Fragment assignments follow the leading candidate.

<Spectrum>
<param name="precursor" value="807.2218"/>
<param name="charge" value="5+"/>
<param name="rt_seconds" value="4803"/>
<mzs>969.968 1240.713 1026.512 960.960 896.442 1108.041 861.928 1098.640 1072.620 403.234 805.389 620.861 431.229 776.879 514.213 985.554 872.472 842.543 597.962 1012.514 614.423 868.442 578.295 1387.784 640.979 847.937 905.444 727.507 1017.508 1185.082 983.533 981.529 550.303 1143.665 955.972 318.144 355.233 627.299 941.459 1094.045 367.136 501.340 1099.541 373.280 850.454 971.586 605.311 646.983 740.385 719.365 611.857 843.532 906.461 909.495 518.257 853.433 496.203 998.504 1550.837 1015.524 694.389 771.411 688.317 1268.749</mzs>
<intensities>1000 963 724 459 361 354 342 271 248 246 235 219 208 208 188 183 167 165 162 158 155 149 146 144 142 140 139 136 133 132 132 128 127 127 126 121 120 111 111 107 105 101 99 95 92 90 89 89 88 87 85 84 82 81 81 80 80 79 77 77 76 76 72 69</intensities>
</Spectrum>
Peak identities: y3 (373.280), y4 (501.340), y5 (614.423), y6 (727.507), y7 (842.543), y8 (971.586), y9 (1072.620), y10 (1143.665), y11 (1240.713), y11++ (620.861), y12 (1387.784), y12++ (694.389), y13 (1550.837), y16++ (909.495), b3 (367.136), b6 (688.317), b9 (1015.524), b10++ (605.311), b12++ (719.365), b13++ (776.879), b13+++ (518.257), b14++ (805.389), b15++ (861.928), b16++ (905.444), b17++ (969.968), b17+++ (646.983), b18++ (1026.512), b19++ (1108.041), b21++ (1185.082), y11-H2O++ (611.857), b9-NH3 (998.504), b16-H2O++ (896.442), b17-H2O++ (960.960), b18-H2O++ (1017.508), b19-NH3++ (1099.541), int YPG (318.144), int ILQ (355.233), int LYPG (431.229), int PATED (514.213), int PGIYF (578.295), int PATEDI (627.299)
Best candidate: HNDAHLTLIH(+57.02)IDDGLSELYPGIYFPATEDILQLLK 0.80; alternatively anything else 0.20
Neutral mass: 4031.073 Da

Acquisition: Sample: Escherichia coli. Protease for the digest: trypsin. Instrument: Q Exactive (fragmentation by HCD).